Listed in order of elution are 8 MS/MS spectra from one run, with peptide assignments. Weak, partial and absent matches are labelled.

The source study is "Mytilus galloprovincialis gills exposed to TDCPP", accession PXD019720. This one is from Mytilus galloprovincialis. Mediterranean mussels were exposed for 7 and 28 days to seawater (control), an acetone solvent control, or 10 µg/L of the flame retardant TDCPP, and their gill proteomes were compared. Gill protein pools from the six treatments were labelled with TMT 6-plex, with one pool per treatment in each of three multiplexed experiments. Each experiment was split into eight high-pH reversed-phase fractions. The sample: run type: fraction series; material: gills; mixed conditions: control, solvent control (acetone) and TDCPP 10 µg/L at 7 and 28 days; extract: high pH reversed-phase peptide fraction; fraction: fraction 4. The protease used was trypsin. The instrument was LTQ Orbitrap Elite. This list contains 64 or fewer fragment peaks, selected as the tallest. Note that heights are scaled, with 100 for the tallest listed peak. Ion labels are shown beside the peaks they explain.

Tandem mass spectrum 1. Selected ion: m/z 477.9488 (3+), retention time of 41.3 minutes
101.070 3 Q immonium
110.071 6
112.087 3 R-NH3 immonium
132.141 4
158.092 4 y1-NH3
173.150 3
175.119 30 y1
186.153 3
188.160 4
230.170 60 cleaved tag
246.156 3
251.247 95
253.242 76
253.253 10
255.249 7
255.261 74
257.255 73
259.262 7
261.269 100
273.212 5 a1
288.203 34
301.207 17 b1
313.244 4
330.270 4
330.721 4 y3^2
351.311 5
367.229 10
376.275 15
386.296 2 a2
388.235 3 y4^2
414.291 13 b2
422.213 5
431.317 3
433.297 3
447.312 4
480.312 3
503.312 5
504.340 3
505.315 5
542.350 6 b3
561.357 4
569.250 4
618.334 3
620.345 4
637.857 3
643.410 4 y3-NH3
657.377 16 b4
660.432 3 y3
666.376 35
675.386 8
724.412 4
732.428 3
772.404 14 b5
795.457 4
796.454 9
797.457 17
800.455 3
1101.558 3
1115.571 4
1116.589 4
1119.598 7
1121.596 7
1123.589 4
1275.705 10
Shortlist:
1. (+229.16)-ALQDN(+0.98)K(+229.16)QR	85%
Molecular formula: C55[13C]8H108N16[15N]2O19
Theoretical neutral mass: 1430.8247 Da
Matched intensity: 21%

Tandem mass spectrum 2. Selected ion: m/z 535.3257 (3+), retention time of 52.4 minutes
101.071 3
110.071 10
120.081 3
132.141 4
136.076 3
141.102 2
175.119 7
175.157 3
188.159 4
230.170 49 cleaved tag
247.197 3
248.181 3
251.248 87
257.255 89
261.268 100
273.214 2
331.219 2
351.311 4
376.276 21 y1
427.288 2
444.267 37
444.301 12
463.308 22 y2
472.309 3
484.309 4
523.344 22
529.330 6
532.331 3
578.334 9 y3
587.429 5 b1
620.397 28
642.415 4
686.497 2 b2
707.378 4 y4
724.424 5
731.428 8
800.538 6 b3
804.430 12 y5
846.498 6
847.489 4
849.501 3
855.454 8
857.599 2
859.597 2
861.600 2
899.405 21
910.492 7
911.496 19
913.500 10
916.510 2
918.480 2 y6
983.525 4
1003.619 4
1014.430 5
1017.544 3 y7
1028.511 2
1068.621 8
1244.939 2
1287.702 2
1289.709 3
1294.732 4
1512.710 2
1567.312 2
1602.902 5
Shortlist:
1. (+229.16)-K(+229.16)VNPEN(+0.98)SK(+229.16)	90%
Molecular formula: C62[13C]12H125N14[15N]3O21
Theoretical neutral mass: 1602.9550 Da
Matched intensity: 19%

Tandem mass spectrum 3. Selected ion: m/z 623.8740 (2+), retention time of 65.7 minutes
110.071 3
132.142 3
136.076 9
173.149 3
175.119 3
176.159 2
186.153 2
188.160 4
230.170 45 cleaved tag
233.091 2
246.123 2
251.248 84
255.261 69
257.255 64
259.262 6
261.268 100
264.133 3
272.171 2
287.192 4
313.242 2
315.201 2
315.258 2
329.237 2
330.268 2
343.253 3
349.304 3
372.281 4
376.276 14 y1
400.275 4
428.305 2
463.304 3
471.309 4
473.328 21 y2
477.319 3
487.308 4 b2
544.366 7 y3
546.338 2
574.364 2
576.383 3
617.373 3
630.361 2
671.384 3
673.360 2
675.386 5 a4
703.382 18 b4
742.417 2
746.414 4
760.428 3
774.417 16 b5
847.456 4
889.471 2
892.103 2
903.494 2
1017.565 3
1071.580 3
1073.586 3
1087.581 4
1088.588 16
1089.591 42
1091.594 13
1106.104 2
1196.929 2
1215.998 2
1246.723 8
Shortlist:
1. EK(+229.16)DTAPK(+229.16)	25%

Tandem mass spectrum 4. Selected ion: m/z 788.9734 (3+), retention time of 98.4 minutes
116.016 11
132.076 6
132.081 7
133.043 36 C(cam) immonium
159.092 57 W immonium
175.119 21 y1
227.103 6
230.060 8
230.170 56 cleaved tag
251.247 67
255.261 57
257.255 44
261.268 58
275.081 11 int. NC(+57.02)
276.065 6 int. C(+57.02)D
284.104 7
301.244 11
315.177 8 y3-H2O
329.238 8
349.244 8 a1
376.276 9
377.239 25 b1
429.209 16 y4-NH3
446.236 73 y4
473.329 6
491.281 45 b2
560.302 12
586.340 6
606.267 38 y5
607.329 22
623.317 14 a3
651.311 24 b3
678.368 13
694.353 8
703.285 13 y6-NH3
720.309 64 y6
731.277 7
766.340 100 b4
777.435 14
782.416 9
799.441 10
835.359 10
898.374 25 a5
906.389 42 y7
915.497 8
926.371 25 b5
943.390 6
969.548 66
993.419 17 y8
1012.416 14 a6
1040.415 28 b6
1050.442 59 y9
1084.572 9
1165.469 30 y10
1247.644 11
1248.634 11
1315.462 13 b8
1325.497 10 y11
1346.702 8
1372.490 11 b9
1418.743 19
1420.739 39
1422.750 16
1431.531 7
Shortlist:
1. (+229.16)-FNC(+57.02)DC(+57.02)NC(+57.02)DGSWNC(+57.02)P(+15.99)ASR	70%

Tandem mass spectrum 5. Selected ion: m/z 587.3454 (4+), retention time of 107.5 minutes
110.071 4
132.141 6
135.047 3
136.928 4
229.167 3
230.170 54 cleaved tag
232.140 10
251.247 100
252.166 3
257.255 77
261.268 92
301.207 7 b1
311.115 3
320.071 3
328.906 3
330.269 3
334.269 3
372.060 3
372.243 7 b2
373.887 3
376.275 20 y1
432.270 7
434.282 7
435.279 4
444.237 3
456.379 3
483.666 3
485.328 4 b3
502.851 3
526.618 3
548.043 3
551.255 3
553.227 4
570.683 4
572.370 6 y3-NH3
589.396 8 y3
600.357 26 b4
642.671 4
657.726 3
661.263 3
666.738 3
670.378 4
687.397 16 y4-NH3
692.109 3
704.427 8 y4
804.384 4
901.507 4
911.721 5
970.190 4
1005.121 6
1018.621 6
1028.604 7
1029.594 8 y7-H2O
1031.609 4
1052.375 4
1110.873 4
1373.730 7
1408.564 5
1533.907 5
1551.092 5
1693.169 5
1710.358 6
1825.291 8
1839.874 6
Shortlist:
1. (+229.16)-AALDK(+229.16)LDNTEIN(+0.98)GRK(+229.16)	50%

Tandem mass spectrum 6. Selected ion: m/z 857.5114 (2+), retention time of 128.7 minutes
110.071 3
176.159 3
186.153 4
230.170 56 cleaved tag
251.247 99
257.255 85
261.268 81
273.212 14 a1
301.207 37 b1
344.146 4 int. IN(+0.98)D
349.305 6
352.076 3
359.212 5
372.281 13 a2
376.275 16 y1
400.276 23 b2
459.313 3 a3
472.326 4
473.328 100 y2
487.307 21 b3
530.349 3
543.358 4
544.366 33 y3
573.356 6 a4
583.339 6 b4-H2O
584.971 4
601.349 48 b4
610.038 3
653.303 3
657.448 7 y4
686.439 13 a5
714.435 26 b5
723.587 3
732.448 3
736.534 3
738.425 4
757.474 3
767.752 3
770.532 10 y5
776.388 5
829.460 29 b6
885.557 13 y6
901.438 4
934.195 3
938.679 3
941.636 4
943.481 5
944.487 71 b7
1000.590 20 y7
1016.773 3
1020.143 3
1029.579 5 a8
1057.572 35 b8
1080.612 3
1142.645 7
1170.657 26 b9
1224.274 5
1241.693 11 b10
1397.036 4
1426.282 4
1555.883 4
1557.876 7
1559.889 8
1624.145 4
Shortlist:
1. (+229.16)-AVSNIN(+0.98)DIIAPK(+229.16)	99%
Molecular formula: C71[13C]8H134N16[15N]2O23
Theoretical neutral mass: 1713.0078 Da
Matched intensity: 62%

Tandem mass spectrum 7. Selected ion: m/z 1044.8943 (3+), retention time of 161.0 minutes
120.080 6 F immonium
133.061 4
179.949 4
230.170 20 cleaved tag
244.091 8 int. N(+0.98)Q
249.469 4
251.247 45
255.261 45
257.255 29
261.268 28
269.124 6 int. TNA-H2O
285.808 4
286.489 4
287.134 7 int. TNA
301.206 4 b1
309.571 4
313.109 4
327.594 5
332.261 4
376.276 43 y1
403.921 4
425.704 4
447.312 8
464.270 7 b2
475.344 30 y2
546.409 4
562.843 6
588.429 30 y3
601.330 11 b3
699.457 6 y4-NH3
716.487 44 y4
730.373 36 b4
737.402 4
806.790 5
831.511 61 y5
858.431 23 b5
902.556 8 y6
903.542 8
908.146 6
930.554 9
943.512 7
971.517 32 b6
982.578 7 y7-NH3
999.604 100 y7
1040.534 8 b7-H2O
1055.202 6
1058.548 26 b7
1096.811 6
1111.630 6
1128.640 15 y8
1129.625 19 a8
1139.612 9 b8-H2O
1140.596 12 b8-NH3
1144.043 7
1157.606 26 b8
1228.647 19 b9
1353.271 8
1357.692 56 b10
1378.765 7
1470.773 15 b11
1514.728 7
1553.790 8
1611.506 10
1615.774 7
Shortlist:
1. (+229.16)-AYHEQLSVAEITNATFEPAN(+0.98)QLVK(+229.16)	99%
Molecular formula: C135[13C]8H224N32[15N]2O44
Theoretical neutral mass: 3131.6545 Da
Matched intensity: 68%

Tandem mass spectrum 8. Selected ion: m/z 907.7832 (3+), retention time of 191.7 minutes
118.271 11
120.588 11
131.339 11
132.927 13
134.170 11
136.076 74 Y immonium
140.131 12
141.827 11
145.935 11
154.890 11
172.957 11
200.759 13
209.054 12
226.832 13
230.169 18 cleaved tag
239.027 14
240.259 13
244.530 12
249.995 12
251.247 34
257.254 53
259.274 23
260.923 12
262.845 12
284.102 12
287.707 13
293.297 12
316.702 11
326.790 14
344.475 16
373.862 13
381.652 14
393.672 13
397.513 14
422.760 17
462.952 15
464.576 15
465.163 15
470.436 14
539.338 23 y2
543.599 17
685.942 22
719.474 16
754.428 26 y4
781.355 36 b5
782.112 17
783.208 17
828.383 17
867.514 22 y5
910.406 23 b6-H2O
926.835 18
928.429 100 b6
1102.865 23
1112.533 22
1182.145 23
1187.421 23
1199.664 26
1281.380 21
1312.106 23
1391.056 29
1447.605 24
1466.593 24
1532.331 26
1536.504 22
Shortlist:
1. (+229.16)-DEYGSFYN(+0.98)GDSYIILNTYK(+229.16)	60%